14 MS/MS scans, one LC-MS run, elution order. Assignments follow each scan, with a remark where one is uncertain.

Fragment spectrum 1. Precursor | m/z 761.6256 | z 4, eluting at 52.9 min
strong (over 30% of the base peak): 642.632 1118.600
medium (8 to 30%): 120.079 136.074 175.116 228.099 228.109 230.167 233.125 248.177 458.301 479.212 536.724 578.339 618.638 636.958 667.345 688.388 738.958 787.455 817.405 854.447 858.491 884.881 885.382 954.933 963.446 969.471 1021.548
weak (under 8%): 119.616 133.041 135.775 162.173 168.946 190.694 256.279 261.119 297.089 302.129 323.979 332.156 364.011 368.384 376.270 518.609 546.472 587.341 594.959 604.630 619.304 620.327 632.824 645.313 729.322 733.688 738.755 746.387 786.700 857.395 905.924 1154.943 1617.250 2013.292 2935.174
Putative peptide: K[TMT6plex]GYFEDRRPSANC[Carbamidomethyl]DPYAVTEAIVR 0.70 or [TMT6plex]-KGYFEDRRPSANC[Carbamidomethyl]DPYAVTEAIVR 0.20
Same sequence; the site is what is uncertain.
Fragment assignments, taking the likeliest candidate:
120.079,imm(F)
133.041,imm(C(cam))
136.074,imm(Y)
175.116,y1
230.167,whole tag
233.125,PY-CO internal
261.119,PY internal
302.129,TEA internal
332.156,PYA internal
458.301,y4
578.339,b3
587.341,y5
632.824,b8-NH3++
642.632,b14+++
688.388,y6
787.455,y7
817.405,b12-NH3++
854.447,b5
858.491,y8
905.924,b13++
954.933,b14-NH3++
963.446,b14++
969.471,b6
1021.548,y9
1118.600,y10

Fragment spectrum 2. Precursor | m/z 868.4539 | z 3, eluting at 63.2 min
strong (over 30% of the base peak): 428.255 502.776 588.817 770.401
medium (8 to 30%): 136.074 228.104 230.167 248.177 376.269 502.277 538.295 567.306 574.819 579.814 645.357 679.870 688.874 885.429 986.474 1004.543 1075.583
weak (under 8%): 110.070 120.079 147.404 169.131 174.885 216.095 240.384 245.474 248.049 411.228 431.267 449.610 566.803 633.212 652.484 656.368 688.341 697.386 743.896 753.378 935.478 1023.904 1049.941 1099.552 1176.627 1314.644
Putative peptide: [TMT6plex]-K[TMT6plex]AC[Carbamidomethyl]ADATLSQITN[Deamidated]NIDPVGR 0.98
PTMs: a TMT 6/10/11-plex tag on the N-terminus, a TMT 6/10/11-plex tag on K1, carbamidomethylation on C3 and deamidation on N13; Precursor error: -15.0 ppm; Matched intensity: 71%; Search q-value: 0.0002
Fragment assignments:
216.095,SQ internal
230.167,whole tag
411.228,y4-NH3
428.255,y4
502.776,b5++
538.295,b6++
579.814,b7-H2O++
588.817,b7++
645.357,b8++
656.368,y6
679.870,b9-H2O++
688.874,b9++
743.896,b10-H2O++
753.378,y7-NH3
770.401,y7
885.429,y8
986.474,y9
1004.543,b5
1075.583,b6
1099.552,y10
1176.627,b7
1314.644,y12

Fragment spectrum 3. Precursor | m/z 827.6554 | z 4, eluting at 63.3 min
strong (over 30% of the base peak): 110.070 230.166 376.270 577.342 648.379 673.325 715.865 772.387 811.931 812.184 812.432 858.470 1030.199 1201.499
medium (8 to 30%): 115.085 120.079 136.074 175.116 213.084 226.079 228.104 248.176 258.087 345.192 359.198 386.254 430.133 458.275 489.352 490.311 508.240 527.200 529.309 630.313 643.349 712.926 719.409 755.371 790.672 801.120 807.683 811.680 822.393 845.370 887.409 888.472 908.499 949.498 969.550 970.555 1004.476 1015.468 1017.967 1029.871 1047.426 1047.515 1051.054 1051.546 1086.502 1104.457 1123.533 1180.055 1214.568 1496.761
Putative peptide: [TMT6plex]-DIANENEAQFQIRDC[Carbamidomethyl]PLNTEAASNK[TMT6plex] isolated at M+1 0.45 or [TMT6plex]-DIANENEAQFQIRDC[Carbamidomethyl]PLN[Deamidated]TEAASNK[TMT6plex] 0.25 or [TMT6plex]-DIANENEAQFQ[Deamidated]IRDC[Carbamidomethyl]PLNTEAASNK[TMT6plex] 0.20
Either deamidation, or the instrument picked a heavier isotope.
Fragment assignments, taking the likeliest candidate:
120.079,imm(F)
230.166,whole tag
345.192,b1
376.270,y1
458.275,b2
490.311,y2
529.309,b3
577.342,y3
643.349,b4
648.379,y4
719.409,y5
755.371,b5-NH3
772.387,b5
949.498,y7
1015.468,b7
1086.502,b8
1214.568,b9

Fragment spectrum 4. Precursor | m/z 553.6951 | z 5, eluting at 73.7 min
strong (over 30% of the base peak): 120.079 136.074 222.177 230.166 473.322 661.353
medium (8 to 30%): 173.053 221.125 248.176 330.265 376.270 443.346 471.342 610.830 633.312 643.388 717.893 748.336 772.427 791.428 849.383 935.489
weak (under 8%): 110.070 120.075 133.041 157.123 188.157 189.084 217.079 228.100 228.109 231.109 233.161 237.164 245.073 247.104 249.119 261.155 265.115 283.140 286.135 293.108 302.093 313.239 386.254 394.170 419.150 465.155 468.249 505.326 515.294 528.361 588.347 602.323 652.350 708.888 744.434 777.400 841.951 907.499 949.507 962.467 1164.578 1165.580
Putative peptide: K[TMT6plex]IGDEYFTFITDC[Carbamidomethyl]K[TMT6plex]DPK[TMT6plex] 0.99
PTMs: a TMT 6/10/11-plex tag on K1, carbamidomethylation on C13, a TMT 6/10/11-plex tag on K14 and a TMT 6/10/11-plex tag on K17; Precursor error: -13.4 ppm; Matched intensity: 81%; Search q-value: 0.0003
Fragment assignments:
120.079,imm(F)
133.041,imm(C(cam))
136.074,imm(Y)
173.053,GD internal
189.084,TD-CO internal
217.079,TD internal
221.125,FT-CO internal
230.166,whole tag
231.109,FT-H2O internal
233.161,FI-CO internal
237.164,y2++
245.073,DE internal
249.119,FT internal
261.155,FI internal
265.115,EY-CO internal
286.135,IGD internal
293.108,EY internal
302.093,GDE internal
330.265,a1
376.270,y1
443.346,a2
465.155,GDEY internal
468.249,b6++
471.342,b2
473.322,y2
528.361,b3
588.347,y3
602.323,y6-NH3++
610.830,y6++
633.312,DC[Carbamidomethyl]K[TMT6plex] internal
643.388,b4
652.350,y7-H2O++
661.353,y7++
708.888,y8-H2O++
717.893,y8++
744.434,a5
748.336,DC[Carbamidomethyl]K[TMT6plex]D internal
772.427,b5
791.428,y9++
841.951,y10++
907.499,a6
935.489,b6

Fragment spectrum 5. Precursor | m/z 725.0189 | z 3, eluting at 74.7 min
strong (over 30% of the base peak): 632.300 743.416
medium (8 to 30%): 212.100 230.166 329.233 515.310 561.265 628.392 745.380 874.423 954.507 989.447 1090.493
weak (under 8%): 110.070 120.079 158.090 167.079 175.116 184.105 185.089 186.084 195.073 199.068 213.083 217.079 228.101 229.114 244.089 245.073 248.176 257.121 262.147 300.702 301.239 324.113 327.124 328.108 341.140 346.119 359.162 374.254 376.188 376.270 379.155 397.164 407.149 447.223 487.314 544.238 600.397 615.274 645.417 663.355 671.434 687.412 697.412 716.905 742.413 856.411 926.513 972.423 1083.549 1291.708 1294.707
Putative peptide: [TMT6plex]-VWLDPNETN[Deamidated]EIANANSR 0.99
PTMs: a TMT 6/10/11-plex tag on the N-terminus and deamidation on N9; Precursor error: -13.9 ppm; Matched intensity: 86%; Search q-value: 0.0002
Fragment assignments:
158.090,y1-NH3
175.116,y1
184.105,PN-CO internal
185.089,DP-CO internal
186.084,AN internal
199.068,TN[Deamidated]-H2O internal
212.100,PN internal
213.083,DP internal
217.079,TN[Deamidated] internal
229.114,LD internal
230.166,whole tag
244.089,NE internal
245.073,N[Deamidated]E internal
257.121,ANA internal
262.147,y2
301.239,a1
327.124,DPN internal
328.108,ETN[Deamidated]-H2O internal
329.233,b1
341.140,PNE internal
346.119,ETN[Deamidated] internal
359.162,y3-NH3
376.188,y3
447.223,y4
487.314,a2
515.310,b2
544.238,y5-NH3
561.265,y5
600.397,a3
615.274,y6-NH3
628.392,b3
632.300,y6
743.416,b4
745.380,y7
856.411,y8-H2O
874.423,y8
926.513,a6
954.507,b6
972.423,y9-NH3
989.447,y9
1083.549,b7
1090.493,y10

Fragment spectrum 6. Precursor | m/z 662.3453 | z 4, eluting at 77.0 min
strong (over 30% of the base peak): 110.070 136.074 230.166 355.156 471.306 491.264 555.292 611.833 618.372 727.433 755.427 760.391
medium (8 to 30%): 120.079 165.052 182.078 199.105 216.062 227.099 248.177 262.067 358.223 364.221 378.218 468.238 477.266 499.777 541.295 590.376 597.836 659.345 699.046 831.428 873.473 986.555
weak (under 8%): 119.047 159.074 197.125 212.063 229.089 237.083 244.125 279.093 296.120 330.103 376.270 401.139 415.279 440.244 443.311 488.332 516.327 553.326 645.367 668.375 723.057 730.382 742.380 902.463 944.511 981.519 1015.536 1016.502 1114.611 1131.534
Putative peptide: [TMT6plex]-QLFHPEQLITGK[TMT6plex]EDAANNY 0.99
PTMs: a TMT 6/10/11-plex tag on the N-terminus and a TMT 6/10/11-plex tag on K12; Precursor error: -12.6 ppm; Matched intensity: 77%; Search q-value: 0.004; Termini: one end was not made by the enzyme
Fragment assignments:
110.070,imm(H)
120.079,imm(F)
136.074,imm(Y)
159.074,TG internal
182.078,y1
199.105,PE-CO internal
227.099,PE internal
229.089,NN internal
230.166,whole tag
279.093,y2-NH3
296.120,y2
355.156,PEQ internal
358.223,b1
378.218,b4++
415.279,GK[TMT6plex] internal
443.311,a2
468.238,PEQL internal
471.306,b2
491.264,b6++
516.327,TGK[TMT6plex] internal
555.292,b7++
590.376,a3
611.833,b8++
618.372,b3
645.367,TGK[TMT6plex]E internal
659.345,GK[TMT6plex]ED internal
668.375,b9++
699.046,b14+++
727.433,a4
755.427,b4
760.391,y12-H2O++
981.519,b6

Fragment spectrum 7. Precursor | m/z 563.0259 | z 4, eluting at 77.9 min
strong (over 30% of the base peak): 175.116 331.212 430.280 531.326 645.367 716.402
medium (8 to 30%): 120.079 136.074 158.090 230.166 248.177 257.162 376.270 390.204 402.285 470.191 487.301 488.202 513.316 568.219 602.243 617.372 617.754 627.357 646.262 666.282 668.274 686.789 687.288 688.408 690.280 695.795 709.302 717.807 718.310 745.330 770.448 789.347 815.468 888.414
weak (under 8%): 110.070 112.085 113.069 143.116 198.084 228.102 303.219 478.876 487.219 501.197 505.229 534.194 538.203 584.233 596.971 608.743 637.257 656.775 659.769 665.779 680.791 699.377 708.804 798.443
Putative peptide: [TMT6plex]-TVTNAVVTVPAYFNDSQR plus a calcium ion in place of two protons (+37.947 Da), site not determined 0.90
Fragment assignments:
112.085,imm(R-NH3)
120.079,imm(F)
136.074,imm(Y)
158.090,y1-NH3
175.116,y1
230.166,whole tag
303.219,a1
331.212,b1
390.204,y3
402.285,a2
430.280,b2
513.316,b3-H2O
531.326,b3
568.219,y9++
608.743,y10-H2O++
617.372,a4
617.754,y10++
627.357,b4-H2O
645.367,b4
668.274,y11++
688.408,a5
699.377,b5-NH3
708.804,y12-H2O++
709.302,y12-NH3++
716.402,b5
717.807,y12++
718.310,y12++ isotope
798.443,b6-NH3
815.468,b6

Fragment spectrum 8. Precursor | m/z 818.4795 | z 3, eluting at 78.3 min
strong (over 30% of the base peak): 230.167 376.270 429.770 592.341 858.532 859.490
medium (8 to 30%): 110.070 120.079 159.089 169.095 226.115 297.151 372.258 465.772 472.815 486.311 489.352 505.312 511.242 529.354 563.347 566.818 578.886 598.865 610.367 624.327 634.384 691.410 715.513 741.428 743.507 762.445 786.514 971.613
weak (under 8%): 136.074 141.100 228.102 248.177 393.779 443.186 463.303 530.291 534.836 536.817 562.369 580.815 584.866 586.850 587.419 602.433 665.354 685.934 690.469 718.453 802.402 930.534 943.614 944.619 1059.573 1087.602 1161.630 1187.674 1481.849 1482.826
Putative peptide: [TMT6plex]-K[TMT6plex]GVN[Deamidated]LPGAAVDLPAVSEK[TMT6plex] 0.99
PTMs: a TMT 6/10/11-plex tag on the N-terminus, a TMT 6/10/11-plex tag on K1, deamidation on N4 and a TMT 6/10/11-plex tag on K18; Precursor error: -14.0 ppm; Matched intensity: 68%; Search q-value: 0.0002
Fragment assignments:
141.100,PA-CO internal
169.095,PA internal
226.115,PGA internal
230.167,whole tag
297.151,PGAA internal
372.258,b3++
376.270,y1
429.770,b4++
486.311,b5++
505.312,y2
511.242,PGAAVD internal
534.836,b6++
563.347,b7++
587.419,b1
592.341,y3
598.865,b8++
634.384,b9++
691.410,y4
715.513,a3
741.428,b11++
743.507,b3
762.445,y5
858.532,b4
859.490,y6
943.614,a5
971.613,b5
1087.602,y8
1481.849,b11
1482.826,y13

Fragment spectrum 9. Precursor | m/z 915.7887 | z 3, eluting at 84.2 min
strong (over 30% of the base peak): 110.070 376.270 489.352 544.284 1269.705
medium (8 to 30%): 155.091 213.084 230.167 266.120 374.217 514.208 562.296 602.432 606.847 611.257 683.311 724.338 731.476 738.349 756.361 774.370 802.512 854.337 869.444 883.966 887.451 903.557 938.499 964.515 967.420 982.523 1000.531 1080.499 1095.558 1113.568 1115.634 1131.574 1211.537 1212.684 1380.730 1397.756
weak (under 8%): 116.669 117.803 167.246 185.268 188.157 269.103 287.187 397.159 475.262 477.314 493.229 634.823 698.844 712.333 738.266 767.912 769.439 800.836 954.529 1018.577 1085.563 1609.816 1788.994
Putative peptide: [TMT6plex]-GSTS[Phospho]PDLLMHQGPPDTAEIIK[TMT6plex] 0.90
PTMs: a TMT 6/10/11-plex tag on the N-terminus, phosphorylation on S4 and a TMT 6/10/11-plex tag on K21; Precursor error: -15.3 ppm; Matched intensity: 72%; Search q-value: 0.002
Fragment assignments:
110.070,imm(H)
213.084,PD internal
230.167,whole tag
266.120,HQ internal
269.103,MH internal
287.187,b1
374.217,b2
376.270,y1
397.159,MHQ internal
475.262,b3
489.352,y2
514.208,PDTAE internal
544.284,b4-H3PO4
602.432,y3
606.847,y9++
611.257,PPDTAE internal
731.476,y4
756.361,b6-H3PO4
767.912,y12++
802.512,y5
854.337,b6
869.444,b7-H3PO4
903.557,y6
967.420,b7
982.523,b8-H3PO4
1018.577,y7
1080.499,b8
1113.568,b9-H3PO4
1115.634,y8
1211.537,b9
1212.684,y9
1269.705,y10
1380.730,y11-NH3
1397.756,y11

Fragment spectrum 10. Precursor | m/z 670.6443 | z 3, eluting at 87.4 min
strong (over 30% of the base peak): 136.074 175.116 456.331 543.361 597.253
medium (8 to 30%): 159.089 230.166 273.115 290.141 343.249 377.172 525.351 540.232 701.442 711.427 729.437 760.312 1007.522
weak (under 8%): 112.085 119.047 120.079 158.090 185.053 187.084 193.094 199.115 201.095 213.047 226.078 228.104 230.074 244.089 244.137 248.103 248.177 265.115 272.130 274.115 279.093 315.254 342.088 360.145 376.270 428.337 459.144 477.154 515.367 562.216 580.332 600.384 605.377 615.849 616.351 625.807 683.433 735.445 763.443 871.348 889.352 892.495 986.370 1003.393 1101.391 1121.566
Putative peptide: [TMT6plex]-LISWYDNEYGYSN[Deamidated]R 0.99
PTMs: a TMT 6/10/11-plex tag on the N-terminus and deamidation on N13; Precursor error: -12.9 ppm; Matched intensity: 85%; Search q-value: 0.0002
Fragment assignments:
112.085,imm(R-NH3)
136.074,imm(Y)
158.090,y1-NH3
159.089,imm(W)
175.116,y1
226.078,NE-H2O internal
230.074,DN internal
230.166,whole tag
244.089,NE internal
272.130,y2-H2O
273.115,y2-NH3
274.115,SW internal
279.093,YD internal
290.141,y2
315.254,a1
343.249,b1
360.145,y3-NH3
377.172,y3
428.337,a2
456.331,b2
515.367,a3
525.351,b3-H2O
540.232,y4
543.361,b3
597.253,y5
701.442,a4
711.427,b4-H2O
729.437,b4
760.312,y6
871.348,y7-H2O
889.352,y7
892.495,b5
986.370,y8-NH3
1003.393,y8
1007.522,b6
1101.391,y9-NH3
1121.566,b7

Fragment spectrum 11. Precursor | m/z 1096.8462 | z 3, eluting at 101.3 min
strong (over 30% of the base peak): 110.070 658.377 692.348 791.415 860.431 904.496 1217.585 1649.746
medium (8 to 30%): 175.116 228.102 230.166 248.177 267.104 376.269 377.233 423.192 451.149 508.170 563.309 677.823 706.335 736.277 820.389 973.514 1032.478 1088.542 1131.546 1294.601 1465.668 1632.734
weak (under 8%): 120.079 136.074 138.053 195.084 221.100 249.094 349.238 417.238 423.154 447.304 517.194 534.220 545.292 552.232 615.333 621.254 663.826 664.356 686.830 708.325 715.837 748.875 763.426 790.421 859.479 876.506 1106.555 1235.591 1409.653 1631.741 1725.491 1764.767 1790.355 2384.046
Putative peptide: unidentified

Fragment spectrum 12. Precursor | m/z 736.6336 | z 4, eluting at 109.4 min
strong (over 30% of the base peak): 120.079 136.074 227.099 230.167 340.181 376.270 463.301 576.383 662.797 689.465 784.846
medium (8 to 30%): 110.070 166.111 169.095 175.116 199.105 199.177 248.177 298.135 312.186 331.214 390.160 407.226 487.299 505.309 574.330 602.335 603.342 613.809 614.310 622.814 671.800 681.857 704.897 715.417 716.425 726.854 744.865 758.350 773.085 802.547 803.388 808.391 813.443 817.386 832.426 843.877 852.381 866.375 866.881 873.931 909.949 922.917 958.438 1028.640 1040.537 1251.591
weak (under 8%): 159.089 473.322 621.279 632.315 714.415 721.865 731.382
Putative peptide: [TMT6plex]-GRTWT[Phospho]LC[Carbamidomethyl]GTPEYLAPEIILSK[TMT6plex] 0.75 or [TMT6plex]-GRT[Phospho]WTLC[Carbamidomethyl]GTPEYLAPEIILSK[TMT6plex] 0.20
Same sequence; the site is what is uncertain.
Fragment assignments, taking the likeliest candidate:
136.074,imm(Y)
159.089,imm(W)
169.095,AP internal
199.105,TP internal
227.099,PE internal
230.167,whole tag
298.135,APE internal
340.181,PEI internal
376.270,y1
390.160,PEY internal
407.226,b5-H3PO4++
463.301,y2
576.383,y3
621.279,b8++
622.814,b9-H3PO4++
662.797,b9-H2O++
671.800,b9++
689.465,y4
784.846,b11++
802.547,y5
813.443,b5-H3PO4
817.386,b12-H3PO4++
866.375,b12++
866.881,b12++ isotope
873.931,b13-H3PO4++
922.917,b13++
958.438,b14++
1028.640,y7

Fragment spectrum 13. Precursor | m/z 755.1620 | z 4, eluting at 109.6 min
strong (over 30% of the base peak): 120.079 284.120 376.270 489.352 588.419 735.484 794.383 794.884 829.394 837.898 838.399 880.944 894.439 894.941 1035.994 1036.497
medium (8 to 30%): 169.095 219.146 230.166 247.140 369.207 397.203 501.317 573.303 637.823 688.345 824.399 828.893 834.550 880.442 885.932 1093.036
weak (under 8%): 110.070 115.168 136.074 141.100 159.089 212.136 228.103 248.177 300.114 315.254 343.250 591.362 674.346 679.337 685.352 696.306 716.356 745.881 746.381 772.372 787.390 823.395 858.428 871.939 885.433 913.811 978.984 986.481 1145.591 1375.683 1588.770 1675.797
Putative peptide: [TMT6plex]-ITFPREGDETPN[Deamidated]SIPADIVFVIK[TMT6plex] 0.95
PTMs: a TMT 6/10/11-plex tag on the N-terminus, deamidation on N12 and a TMT 6/10/11-plex tag on K23; Precursor error: -11.2 ppm; Matched intensity: 77%; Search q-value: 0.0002
Fragment assignments:
120.079,imm(F)
141.100,PA-CO internal
169.095,PA internal
219.146,VF-CO internal
230.166,whole tag
247.140,VF internal
284.120,PAD internal
300.114,PN[Deamidated]S internal
315.254,a1
343.250,b1
369.207,SIPA internal
376.270,y1
397.203,IPAD internal
489.352,y2
573.303,b8++
588.419,y3
591.362,b3
637.823,b9++
679.337,b10-H2O++
688.345,b10++
735.484,y4
794.383,b12++
794.884,b12++ isotope
828.893,b13-H2O++
829.394,b13-H2O++ isotope
834.550,y5
837.898,b13++
838.399,b13++ isotope
885.433,b14-H2O++
885.932,b14-NH3++
894.439,b14++
894.941,b14++ isotope
1035.994,b17++
1145.591,b8
1375.683,b10

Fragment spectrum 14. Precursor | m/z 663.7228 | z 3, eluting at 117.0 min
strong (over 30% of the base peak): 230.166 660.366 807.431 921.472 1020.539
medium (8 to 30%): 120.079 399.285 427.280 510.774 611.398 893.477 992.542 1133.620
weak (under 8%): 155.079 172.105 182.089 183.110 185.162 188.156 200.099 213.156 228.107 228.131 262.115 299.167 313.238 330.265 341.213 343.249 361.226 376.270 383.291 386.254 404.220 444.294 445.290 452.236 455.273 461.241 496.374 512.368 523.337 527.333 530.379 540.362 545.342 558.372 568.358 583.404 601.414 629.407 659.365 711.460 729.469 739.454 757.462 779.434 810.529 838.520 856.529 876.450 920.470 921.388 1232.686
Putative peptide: [TMT6plex]-LTTDFNVIVQALS[Dehydrated]K[TMT6plex] 0.90
PTMs: a TMT 6/10/11-plex tag on the N-terminus, dehydration on S13 and a TMT 6/10/11-plex tag on K14; Precursor error: -12.4 ppm; Matched intensity: 83%; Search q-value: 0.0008
Fragment assignments:
120.079,imm(F)
172.105,QA-CO internal
183.110,LS[Dehydrated] internal
185.162,VI-CO internal
200.099,QA internal
213.156,VI internal
228.131,VQ internal
230.166,whole tag
262.115,FN internal
299.167,VQA internal
341.213,IVQ internal
343.249,b1
376.270,y1
427.280,y2-H2O
444.294,b2
445.290,y2
527.333,b3-H2O
540.362,y3-H2O
545.342,b3
558.372,y3
611.398,y4-H2O
629.407,y4
660.366,b4
739.454,y5-H2O
757.462,y5
779.434,a5
807.431,b5
838.520,y6-H2O
856.529,y6
893.477,a6
921.472,b6
992.542,a7
1020.539,b7
1133.620,b8
1232.686,b9

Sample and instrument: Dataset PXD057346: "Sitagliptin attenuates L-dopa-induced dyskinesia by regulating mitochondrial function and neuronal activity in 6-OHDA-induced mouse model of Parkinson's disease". The biological material was derived from Mus musculus. Experimental condition: run type: fraction series; material: striatum; mixed conditions: vehicle + L-dopa and sitagliptin + L-dopa; fraction: fraction 07. Digestion protease: trypsin. Peptides were fragmented with HCD and the spectra were recorded on Orbitrap Exploris 240.